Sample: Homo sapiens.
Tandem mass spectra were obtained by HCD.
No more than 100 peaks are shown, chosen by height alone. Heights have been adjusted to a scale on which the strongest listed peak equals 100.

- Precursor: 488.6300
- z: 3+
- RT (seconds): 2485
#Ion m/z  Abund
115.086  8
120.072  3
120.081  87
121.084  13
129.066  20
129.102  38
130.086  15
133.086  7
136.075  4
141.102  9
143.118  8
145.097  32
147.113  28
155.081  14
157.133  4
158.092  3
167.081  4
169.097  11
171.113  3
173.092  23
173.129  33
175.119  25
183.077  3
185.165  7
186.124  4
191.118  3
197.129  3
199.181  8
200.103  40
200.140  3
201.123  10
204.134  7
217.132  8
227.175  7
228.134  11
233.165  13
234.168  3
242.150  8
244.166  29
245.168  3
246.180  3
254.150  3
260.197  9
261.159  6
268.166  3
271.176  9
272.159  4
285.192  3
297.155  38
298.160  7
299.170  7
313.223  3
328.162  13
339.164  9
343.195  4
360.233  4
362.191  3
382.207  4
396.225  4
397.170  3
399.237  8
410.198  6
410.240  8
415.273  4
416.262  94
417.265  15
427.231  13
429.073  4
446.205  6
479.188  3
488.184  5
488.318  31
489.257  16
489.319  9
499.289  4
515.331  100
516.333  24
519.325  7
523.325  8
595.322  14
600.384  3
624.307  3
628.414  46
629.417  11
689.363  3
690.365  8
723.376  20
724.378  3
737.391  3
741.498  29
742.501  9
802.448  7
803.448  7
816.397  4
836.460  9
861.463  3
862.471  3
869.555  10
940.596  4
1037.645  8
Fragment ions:
| m/z | ion |
|---|---|
| 129.07 | b2 |
| 141.10 | PA-CO internal |
| 158.09 | y1-NH3 |
| 169.10 | PA internal |
| 175.12 | y1 |
| 197.13 | VP internal |
| 199.18 | LL-CO internal |
| 200.10 | b3 |
| 200.14 | QV-CO internal |
| 227.18 | LL internal |
| 228.13 | QV internal |
| 242.15 | QL internal |
| 268.17 | VPA internal |
| 271.18 | y2-NH3 |
| 297.16 | PAQ internal |
| 298.16 | PAQ internal 13C |
| 299.17 | AQV internal |
| 328.16 | b4 |
| 396.23 | AQVP internal |
| 399.24 | y4-NH3 |
| 410.20 | b5-NH3 |
| 410.24 | PAQL internal |
| 416.26 | y4 |
| 417.27 | y4 13C |
| 427.23 | b5 |
| 515.33 | y5 |
| 516.33 | y5 13C |
| 519.33 | y10(2+) |
| 523.33 | PAQLL internal |
| 595.32 | b7 |
| 628.41 | y6 |
| 629.42 | y6 13C |
| 723.38 | b8 |
| 724.38 | b8 13C |
| 741.50 | y7 |
| 742.50 | y7 13C |
| 836.46 | b9 |
| 869.56 | y8 |
| 940.60 | y9 |
| 1037.65 | y10 |
Candidate: GAAQVPAQLLVGALR (99%)
Molecular formula: C65H114N20O18 | Share of listed intensity explained: 53% | Cleavages seen: 11 of 14 | From protein: Monocyte differentiation antigen CD14 (CD14, P08571) | Protein's organism: Homo sapiens | Precursor neutral mass: 1462.868 Da | Residues the ladder does not order: G1-A2, G12-L14